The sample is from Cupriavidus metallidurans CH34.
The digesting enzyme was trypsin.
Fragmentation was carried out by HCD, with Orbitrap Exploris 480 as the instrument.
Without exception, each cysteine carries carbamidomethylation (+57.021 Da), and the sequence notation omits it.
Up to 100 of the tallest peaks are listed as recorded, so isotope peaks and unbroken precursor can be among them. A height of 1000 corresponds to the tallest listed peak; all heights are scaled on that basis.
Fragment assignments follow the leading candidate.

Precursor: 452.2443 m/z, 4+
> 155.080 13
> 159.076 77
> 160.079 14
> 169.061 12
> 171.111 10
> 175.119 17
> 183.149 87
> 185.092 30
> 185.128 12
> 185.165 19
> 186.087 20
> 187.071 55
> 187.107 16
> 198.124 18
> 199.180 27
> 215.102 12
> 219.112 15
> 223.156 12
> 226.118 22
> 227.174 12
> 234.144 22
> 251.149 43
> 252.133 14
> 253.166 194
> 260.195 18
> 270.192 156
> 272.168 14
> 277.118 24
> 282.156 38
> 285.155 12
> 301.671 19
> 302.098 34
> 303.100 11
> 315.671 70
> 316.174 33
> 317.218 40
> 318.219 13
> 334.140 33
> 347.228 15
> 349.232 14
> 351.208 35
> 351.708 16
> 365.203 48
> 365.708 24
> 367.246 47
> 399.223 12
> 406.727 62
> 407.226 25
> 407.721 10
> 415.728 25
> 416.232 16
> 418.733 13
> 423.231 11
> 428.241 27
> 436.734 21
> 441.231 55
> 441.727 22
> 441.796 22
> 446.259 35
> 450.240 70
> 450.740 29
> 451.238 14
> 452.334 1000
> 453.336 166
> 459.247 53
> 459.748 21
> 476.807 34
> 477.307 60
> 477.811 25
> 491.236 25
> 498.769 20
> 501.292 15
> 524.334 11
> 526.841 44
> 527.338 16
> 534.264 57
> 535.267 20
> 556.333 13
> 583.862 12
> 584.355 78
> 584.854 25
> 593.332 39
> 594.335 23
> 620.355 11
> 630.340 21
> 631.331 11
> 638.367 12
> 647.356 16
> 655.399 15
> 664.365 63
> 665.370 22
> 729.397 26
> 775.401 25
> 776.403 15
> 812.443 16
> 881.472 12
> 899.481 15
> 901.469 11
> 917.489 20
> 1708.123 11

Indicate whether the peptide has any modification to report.
None to report.

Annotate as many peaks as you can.
223.156 [a2] | 251.149 [b2] | 260.195 [y2] | 315.671 [b5^2] | 316.174 [b5^2 M+1] | 317.218 [y3] | 318.219 [y3 M+1] | 334.140 [int. FEG] | 365.203 [b6^2] | 365.708 [b6^2 M+1] | 406.727 [b7-18^2] | 407.226 [b7-18^2 M+1] | 415.728 [b7^2] | 416.232 [b7^2 M+1] | 428.241 [y4-18] | 436.734 [y8-17^2] | 446.259 [y4] | 450.240 [b8-18^2] | 450.740 [b8-18^2 M+1] | 451.238 [b8-18^2 M+2] | 459.247 [b8^2] | 459.748 [b8^2 M+1] | 498.769 [b9-18^2] | 501.292 [b4] | 593.332 [y5] | 594.335 [y5 M+1] | 630.340 [b5] | 664.365 [y6] | 665.370 [y6 M+1] | 729.397 [b6] | 775.401 [y7-17] | 776.403 [y7-17 M+1] | 812.443 [b7-18] | 899.481 [b8-18] | 917.489 [b8]

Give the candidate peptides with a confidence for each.
1. HLLHEVTSPQAFEGLK 0.99